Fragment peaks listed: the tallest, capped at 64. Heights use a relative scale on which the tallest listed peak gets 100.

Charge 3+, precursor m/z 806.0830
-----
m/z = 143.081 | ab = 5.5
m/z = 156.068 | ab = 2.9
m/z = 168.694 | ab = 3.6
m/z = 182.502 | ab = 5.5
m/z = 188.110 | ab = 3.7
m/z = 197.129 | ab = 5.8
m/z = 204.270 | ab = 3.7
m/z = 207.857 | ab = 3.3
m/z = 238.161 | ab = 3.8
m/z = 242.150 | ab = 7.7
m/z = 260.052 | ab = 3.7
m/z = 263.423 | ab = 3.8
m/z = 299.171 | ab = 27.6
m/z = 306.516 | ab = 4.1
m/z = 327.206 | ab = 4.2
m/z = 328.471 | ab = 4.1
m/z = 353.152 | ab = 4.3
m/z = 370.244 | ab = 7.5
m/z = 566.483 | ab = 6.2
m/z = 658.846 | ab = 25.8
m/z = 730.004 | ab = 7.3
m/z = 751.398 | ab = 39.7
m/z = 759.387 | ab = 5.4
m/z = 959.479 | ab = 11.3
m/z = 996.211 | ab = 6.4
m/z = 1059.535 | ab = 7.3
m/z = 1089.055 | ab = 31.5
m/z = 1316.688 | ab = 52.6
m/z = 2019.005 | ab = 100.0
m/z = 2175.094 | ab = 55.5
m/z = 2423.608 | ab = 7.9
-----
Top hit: AAVGVTGNDITTPPNKEPPPSPEK, high, 90%
Formula: C105H170N28O37
Matched intensity: 73%
Bonds covered: 7 of 23
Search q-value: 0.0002
Observed mass: 2415.227 Da
Order not shown by the fragments: G7-T12, P13-E17, P18-K24
Interpreted peaks:
- y19+, 2019.005
- y21+, 2175.094
- y12+, 1316.688
- y7+, 751.398
- b4+, 299.171
- y12++, 658.846
- y18++, 959.479
- b3+, 242.150
- y20++, 1059.535
- b2+, 143.081
- int. AVGV, 327.206

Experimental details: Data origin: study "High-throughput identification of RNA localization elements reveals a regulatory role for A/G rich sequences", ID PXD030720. Sample organism: Mus musculus. Conditions of this sample: material: RNA pull-down eluate from differentiated neuronal cell lysate; extract: desthiobiotinylated RNA affinity purification. The enzyme used for digestion was trypsin. The experiment used Q Exactive HF as its mass spectrometer. The software merged each recognised isotope cluster into one peak at charge 1.